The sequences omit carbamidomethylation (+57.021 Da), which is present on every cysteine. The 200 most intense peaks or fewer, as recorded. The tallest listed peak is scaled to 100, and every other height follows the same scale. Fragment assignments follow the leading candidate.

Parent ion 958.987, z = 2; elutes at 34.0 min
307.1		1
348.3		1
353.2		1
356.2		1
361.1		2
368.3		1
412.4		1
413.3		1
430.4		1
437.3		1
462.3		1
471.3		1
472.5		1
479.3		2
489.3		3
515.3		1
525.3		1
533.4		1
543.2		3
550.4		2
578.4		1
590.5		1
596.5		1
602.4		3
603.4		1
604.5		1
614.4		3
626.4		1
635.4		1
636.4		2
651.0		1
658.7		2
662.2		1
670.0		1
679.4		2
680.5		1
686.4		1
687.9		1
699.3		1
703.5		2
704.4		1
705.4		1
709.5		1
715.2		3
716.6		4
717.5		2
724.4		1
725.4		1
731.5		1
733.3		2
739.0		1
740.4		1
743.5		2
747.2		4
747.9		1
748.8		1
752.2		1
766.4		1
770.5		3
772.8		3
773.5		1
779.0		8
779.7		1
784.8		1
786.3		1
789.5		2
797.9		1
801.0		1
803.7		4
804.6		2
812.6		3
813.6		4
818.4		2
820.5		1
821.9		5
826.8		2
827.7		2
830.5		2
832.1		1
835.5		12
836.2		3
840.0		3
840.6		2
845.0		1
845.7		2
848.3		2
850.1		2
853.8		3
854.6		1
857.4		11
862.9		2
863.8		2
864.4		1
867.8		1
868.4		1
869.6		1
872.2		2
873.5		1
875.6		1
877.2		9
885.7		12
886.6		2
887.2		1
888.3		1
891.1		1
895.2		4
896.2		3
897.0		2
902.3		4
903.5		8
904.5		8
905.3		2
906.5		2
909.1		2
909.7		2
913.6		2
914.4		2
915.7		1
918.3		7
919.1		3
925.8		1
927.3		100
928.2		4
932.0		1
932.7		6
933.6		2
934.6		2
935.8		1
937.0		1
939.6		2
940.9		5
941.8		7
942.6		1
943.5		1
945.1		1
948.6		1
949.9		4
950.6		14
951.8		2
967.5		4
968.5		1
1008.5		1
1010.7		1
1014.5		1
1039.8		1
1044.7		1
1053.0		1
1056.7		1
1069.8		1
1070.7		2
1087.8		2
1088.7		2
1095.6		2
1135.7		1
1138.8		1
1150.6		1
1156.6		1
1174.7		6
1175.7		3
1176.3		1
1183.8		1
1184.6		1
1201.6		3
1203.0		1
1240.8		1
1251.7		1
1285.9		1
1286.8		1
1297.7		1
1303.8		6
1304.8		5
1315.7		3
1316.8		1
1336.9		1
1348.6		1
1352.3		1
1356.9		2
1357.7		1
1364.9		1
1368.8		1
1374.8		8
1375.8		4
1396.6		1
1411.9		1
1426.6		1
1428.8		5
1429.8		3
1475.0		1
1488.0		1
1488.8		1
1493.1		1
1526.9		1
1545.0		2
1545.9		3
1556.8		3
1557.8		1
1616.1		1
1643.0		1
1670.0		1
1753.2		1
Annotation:
489.3  y(4)
602.4  y(5) +I
716.6  y(6) +N
950.6  y(8) +PH
1087.8  y(9) +H
1174.7  y(10) +S
1303.8  y(11) +E
1374.8  y(12) +A
1545.0  y(14) +GL
857.4  y(16)++ +PA
885.7  y(17)++ +G
543.2  b(6)
614.4  b(7) +A
743.5  b(8) +E
967.5  b(10) +SH
1201.6  b(12) +PH
1315.7  b(13) +N
1428.8  b(14) +I
1556.8  b(15) +Q
779.0  b(15)++
932.7  y(8)-H2O
812.6  b(9)-H2O
835.5  y(7)-H2O or b(16)++
603.4  y(5) M+1
717.5  y(6) M+1
951.8  y(8) M+1
968.5  b(10) M+1
1175.7  y(10) M+1
1304.8  y(11) M+1
1316.8  b(13) M+1
1375.8  y(12) M+1
1429.8  b(14) M+1
1557.8  b(15) M+1
What it could be:
1. M[Oxidation]GPAGLAESHPHNIQITK - high
Mods: oxidation on M1 | Matched intensity: 30% | Order taken from the database: P3-A4, G5-L6, P11-H12, I16-K18

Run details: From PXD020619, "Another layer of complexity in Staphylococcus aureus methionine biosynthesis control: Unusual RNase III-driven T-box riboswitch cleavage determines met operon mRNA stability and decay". The biological material was derived from Staphylococcus aureus subsp. aureus str. Newman. Sample details: strain: Newman; material: cells; medium: chemically defined medium without methionine; treatment: methionine addition after methionine deprivation; dose: 10 mM methionine; time: 60 min after methionine addition; method: Orbitrap Elite, label-free. The proteins had been digested by trypsin. The fragments were produced by CID. Fragment masses are of low resolution, good to about 0.5 m/z.